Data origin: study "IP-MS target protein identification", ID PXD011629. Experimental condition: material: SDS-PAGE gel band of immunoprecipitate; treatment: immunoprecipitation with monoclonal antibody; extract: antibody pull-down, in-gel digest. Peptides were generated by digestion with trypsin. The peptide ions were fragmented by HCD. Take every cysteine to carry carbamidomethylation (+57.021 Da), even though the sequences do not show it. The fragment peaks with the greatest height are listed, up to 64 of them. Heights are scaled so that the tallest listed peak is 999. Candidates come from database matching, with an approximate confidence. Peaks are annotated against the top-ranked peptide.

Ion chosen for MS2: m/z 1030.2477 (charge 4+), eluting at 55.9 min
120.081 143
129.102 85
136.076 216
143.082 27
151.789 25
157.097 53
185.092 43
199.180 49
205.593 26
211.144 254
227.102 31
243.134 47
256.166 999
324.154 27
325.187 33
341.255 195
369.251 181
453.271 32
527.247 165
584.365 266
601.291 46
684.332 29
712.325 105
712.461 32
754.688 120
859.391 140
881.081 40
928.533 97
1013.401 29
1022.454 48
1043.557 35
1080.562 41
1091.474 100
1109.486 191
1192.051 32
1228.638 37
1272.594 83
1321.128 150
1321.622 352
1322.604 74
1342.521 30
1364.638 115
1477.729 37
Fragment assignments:
584.37  y5
712.46  y6 +K
928.53  y8 +SE
1043.56  y9 +D
1272.59  y23²⁺
1321.13  y24²⁺ +P
881.08  y24³⁺
1364.64  y25²⁺ +S
143.08  b2 +AA
256.17  b3 +L
369.25  b4 +I
1080.56  b12
1477.73  b15 +FYS
243.13  y2-H2O
341.26  a4
157.10  int. SP-CO
185.09  int. SP
211.14  int. IP
227.10  int. PE
324.15  int. PPE
325.19  int. IPGG
453.27  int. PLLE
527.25  int. PGGLSD
120.08  Imm-F
136.08  Imm-Y
1321.62  y24²⁺ isotope
Assignment: AALIPGGLSDGQFYSPPESEAGSEEAEEKQDSEKPLLEL (prob. 90%)
Monoisotopic mass: 4116.9539 Da
Share of listed intensity explained: 76%
Backbone bonds with an ion: 11 of 38
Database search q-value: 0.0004
Protein match: STARD3 N-terminal-like protein (STARD3NL, O95772)
Residues: 196-234
Organism: Homo sapiens
Order not shown by the fragments: P5-Q12, F13-Y14, P17-Q30, S32-E33, P35-L39